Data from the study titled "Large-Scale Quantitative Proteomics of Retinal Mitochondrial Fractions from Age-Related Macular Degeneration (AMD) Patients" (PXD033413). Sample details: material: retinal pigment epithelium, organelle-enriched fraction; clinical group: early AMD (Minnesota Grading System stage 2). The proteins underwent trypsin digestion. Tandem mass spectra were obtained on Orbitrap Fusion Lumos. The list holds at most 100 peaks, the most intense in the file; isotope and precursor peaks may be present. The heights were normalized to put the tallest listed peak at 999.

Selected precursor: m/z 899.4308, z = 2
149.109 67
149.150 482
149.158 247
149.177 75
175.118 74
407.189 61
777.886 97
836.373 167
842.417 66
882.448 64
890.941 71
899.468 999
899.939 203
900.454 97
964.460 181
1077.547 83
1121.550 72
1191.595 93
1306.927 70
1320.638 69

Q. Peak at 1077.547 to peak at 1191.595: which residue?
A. The spacing comes out at 114.048. That corresponds to asparagine (N), residue mass 114.043.

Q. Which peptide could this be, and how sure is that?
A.
#1 DKYAENLKGESAMWR (prob. 0.99)

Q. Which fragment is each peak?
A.
* 175.118 = y1
* 407.189 = b3
* 836.373 = y7
* 964.460 = y8
* 1077.547 = y9
* 1191.595 = y10
* 1320.638 = y11

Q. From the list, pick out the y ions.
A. y1, y7, y8, y9, y10 and y11.